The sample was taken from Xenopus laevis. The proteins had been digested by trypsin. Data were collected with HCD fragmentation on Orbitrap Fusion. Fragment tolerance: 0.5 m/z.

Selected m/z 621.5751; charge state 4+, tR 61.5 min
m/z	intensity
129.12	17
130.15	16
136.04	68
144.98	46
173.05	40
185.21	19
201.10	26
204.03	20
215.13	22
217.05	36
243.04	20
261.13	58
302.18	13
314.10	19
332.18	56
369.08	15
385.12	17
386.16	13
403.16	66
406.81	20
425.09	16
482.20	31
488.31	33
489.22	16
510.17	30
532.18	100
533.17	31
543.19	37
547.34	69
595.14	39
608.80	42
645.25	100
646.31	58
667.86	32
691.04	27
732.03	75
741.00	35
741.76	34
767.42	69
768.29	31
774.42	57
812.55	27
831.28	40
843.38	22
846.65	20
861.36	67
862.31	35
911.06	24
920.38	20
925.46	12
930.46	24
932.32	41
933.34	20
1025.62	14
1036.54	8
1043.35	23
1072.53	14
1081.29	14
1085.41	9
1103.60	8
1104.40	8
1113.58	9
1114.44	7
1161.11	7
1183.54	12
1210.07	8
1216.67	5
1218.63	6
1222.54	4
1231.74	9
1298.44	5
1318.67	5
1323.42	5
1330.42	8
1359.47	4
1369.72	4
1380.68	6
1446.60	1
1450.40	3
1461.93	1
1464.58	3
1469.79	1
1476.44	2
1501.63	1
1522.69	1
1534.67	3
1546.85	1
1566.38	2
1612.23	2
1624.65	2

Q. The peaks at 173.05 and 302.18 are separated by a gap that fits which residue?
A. Gap 129.13: glutamate (E), residue mass 129.04.

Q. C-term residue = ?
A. Lysine (K)

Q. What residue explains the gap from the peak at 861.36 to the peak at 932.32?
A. Delta = 70.96; match: alanine (A) (residue mass 71.04).

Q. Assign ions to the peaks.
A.
204.03 → y2 +GK
261.13 → y3 +G
332.18 → y4 +A
403.16 → y5 +A
532.18 → y6 +E
645.25 → y7 +I
774.42 → y8 +E
861.36 → y9 +S
932.32 → y10 +A
1380.68 → y14
691.04 → y14^2
173.05 → b2 +TA
302.18 → b3 +E
510.17 → b5 +AH
425.09 → b8^2 +PKL
1103.60 → b11 +PGT
1216.67 → b12 +I
608.80 → b12^2
741.00 → b14^2 +YT
920.38 → b18^2
129.12 → y1-H2O
243.04 → y3-H2O
314.10 → y4-H2O
385.12 → y5-H2O
843.38 → y9-H2O
1464.58 → y15-NH3
732.03 → b14-H2O^2
1534.67 → b15-NH3
767.42 → b15-H2O^2
846.65 → b17-H2O^2
911.06 → b18-H2O^2
144.98 → a2
482.20 → a5
930.46 → y19-NH3^2 or y19-H2O^2
136.04 → Y immonium
533.17 → y6 13C
862.31 → y9 13C
933.34 → y10 13C

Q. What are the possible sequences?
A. TAEAHPKLPGTIYTAASEIEAAGGK 99%